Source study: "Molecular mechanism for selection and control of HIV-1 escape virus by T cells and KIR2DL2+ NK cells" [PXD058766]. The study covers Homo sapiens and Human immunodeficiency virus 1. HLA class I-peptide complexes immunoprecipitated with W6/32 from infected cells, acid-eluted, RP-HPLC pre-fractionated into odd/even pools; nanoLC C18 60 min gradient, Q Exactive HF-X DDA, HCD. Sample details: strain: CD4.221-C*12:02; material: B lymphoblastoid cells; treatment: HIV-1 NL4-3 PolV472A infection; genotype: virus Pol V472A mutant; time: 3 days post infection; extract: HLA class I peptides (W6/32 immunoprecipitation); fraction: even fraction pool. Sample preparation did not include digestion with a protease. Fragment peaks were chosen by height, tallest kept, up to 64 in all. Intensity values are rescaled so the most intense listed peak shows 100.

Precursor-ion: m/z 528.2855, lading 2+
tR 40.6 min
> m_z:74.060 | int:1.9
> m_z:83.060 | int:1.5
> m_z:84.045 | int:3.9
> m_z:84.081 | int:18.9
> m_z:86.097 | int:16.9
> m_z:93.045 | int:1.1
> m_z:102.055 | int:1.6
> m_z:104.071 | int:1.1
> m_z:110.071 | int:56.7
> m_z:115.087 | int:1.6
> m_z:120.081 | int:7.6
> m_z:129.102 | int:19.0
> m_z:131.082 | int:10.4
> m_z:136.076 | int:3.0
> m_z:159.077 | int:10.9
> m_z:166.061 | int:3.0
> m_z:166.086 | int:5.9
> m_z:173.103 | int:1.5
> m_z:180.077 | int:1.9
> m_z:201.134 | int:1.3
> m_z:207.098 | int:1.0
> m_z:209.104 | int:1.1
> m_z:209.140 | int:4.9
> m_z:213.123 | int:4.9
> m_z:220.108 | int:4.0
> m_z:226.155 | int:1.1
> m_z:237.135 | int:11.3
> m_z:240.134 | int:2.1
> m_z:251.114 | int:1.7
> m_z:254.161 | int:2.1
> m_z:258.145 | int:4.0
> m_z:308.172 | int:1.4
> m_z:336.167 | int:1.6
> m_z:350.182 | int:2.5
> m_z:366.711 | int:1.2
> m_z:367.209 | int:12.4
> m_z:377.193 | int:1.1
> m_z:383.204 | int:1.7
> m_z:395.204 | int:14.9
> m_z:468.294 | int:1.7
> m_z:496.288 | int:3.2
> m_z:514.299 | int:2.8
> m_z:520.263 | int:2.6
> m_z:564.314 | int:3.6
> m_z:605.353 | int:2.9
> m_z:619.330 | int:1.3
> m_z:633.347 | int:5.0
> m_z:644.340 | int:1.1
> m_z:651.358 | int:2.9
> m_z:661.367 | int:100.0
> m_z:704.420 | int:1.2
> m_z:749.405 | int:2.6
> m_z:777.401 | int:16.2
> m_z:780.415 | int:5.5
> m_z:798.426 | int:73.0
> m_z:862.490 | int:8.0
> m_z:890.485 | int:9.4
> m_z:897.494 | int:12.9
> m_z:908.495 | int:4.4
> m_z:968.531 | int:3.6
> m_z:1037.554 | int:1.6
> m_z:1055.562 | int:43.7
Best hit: SAVHPREIF - confident, 99%
PTMs: none; Elemental formula: C48H74N14O13; Precursor error: +0.4 ppm; Measured neutral mass: 1054.556 Da; Residues the ladder does not order: R6-E7
Fragment annotation:
> m_z:74.060 | int:1.9 | assignment:?
> m_z:83.060 | int:1.5 | assignment:?
> m_z:84.045 | int:3.9 | assignment:immonium E-H2O
> m_z:84.081 | int:18.9 | assignment:?
> m_z:86.097 | int:16.9 | assignment:immonium L/I
> m_z:93.045 | int:1.1 | assignment:?
> m_z:102.055 | int:1.6 | assignment:immonium E
> m_z:104.071 | int:1.1 | assignment:?
> m_z:110.071 | int:56.7 | assignment:immonium H
> m_z:115.087 | int:1.6 | assignment:?
> m_z:120.081 | int:7.6 | assignment:immonium F
> m_z:129.102 | int:19.0 | assignment:?
> m_z:131.082 | int:10.4 | assignment:a2
> m_z:136.076 | int:3.0 | assignment:?
> m_z:159.077 | int:10.9 | assignment:b2
> m_z:166.061 | int:3.0 | assignment:?
> m_z:166.086 | int:5.9 | assignment:y1
> m_z:173.103 | int:1.5 | assignment:?
> m_z:180.077 | int:1.9 | assignment:?
> m_z:201.134 | int:1.3 | assignment:?
> m_z:207.098 | int:1.0 | assignment:?
> m_z:209.104 | int:1.1 | assignment:?
> m_z:209.140 | int:4.9 | assignment:int. VH-CO
> m_z:213.123 | int:4.9 | assignment:?
> m_z:220.108 | int:4.0 | assignment:?
> m_z:226.155 | int:1.1 | assignment:?
> m_z:237.135 | int:11.3 | assignment:int. VH
> m_z:240.134 | int:2.1 | assignment:b3-H2O
> m_z:251.114 | int:1.7 | assignment:?
> m_z:254.161 | int:2.1 | assignment:int. PR
> m_z:258.145 | int:4.0 | assignment:b3
> m_z:308.172 | int:1.4 | assignment:int. AVH
> m_z:336.167 | int:1.6 | assignment:?
> m_z:350.182 | int:2.5 | assignment:?
> m_z:366.711 | int:1.2 | assignment:?
> m_z:367.209 | int:12.4 | assignment:a4
> m_z:377.193 | int:1.1 | assignment:b4-H2O
> m_z:383.204 | int:1.7 | assignment:int. PRE
> m_z:395.204 | int:14.9 | assignment:b4
> m_z:468.294 | int:1.7 | assignment:?
> m_z:496.288 | int:3.2 | assignment:int. PREI
> m_z:514.299 | int:2.8 | assignment:?
> m_z:520.263 | int:2.6 | assignment:int. HPRE
> m_z:564.314 | int:3.6 | assignment:y4
> m_z:605.353 | int:2.9 | assignment:?
> m_z:619.330 | int:1.3 | assignment:?
> m_z:633.347 | int:5.0 | assignment:?
> m_z:644.340 | int:1.1 | assignment:y5-NH3
> m_z:651.358 | int:2.9 | assignment:?
> m_z:661.367 | int:100.0 | assignment:y5
> m_z:704.420 | int:1.2 | assignment:?
> m_z:749.405 | int:2.6 | assignment:a7
> m_z:777.401 | int:16.2 | assignment:b7
> m_z:780.415 | int:5.5 | assignment:y6-H2O
> m_z:798.426 | int:73.0 | assignment:y6
> m_z:862.490 | int:8.0 | assignment:a8
> m_z:890.485 | int:9.4 | assignment:b8
> m_z:897.494 | int:12.9 | assignment:y7
> m_z:908.495 | int:4.4 | assignment:?
> m_z:968.531 | int:3.6 | assignment:y8
> m_z:1037.554 | int:1.6 | assignment:?
> m_z:1055.562 | int:43.7 | assignment:parent